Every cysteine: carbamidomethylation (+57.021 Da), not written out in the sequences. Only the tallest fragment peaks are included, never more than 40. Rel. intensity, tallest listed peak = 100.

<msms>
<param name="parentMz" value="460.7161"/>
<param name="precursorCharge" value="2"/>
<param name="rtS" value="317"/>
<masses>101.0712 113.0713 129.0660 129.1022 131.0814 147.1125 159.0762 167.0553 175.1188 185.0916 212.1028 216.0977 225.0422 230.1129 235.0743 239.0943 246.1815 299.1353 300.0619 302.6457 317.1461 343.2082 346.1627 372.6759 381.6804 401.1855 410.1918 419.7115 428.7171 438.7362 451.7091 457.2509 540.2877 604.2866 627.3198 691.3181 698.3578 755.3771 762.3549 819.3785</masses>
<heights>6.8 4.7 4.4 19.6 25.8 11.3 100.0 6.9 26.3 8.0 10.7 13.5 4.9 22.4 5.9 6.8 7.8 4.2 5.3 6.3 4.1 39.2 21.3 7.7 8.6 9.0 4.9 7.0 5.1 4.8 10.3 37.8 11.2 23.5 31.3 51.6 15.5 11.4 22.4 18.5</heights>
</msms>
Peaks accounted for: y1 +R 175.1188 | y3 +PA 343.2082 | y4 +N 457.2509 | y5 +M[Oxidation] 604.2866 | y5²⁺ 302.6457 | y6 +S 691.3181 | y6²⁺ 346.1627 | y7 +A 762.3549 | y7²⁺ 381.6804 | y8 +G 819.3785 | y8²⁺ 410.1918 | b2 +TG 159.0762 | b3 +A 230.1129 | b4 +S 317.1461 | y5-CH4SO 540.2877 | y6-CH4SO 627.3198 | y7-CH4SO 698.3578 | y7-H2O²⁺ 372.6759 | y8-CH4SO 755.3771 | y8-H2O²⁺ 401.1855 | b3-H2O 212.1028 | b4-H2O 299.1353 | a2 131.0814 | p-CH4SO²⁺ 428.7171 | p-H2O²⁺ 451.7091 | int(GA-CO) 101.0712 | int(GA) 129.0660 | int(GAS) 216.0977 | int(SM[Oxidation]) 235.0743
Candidates:
1. TGASM[Oxidation]NPAR (prob. 99%)
Mods: oxidation on M5
Elemental formula: C35H61N13O14S
Theoretical neutral mass: 919.4182 Da
Cleavage: one end was not made by the enzyme

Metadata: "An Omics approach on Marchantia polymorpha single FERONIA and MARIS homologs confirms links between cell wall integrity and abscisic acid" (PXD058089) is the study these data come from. The sample was obtained from Marchantia polymorpha. Conditions of this sample: run type: fraction series; material: thallus with rhizoids; pooled conditions: Tak-1, Tak-2, Mpfer-1, Mpmri-1; extract: strong cation exchange fractionation; fraction: SCX fraction 5. The peptides result from digestion with trypsin. Instrument: Q Exactive Plus; fragmentation: HCD.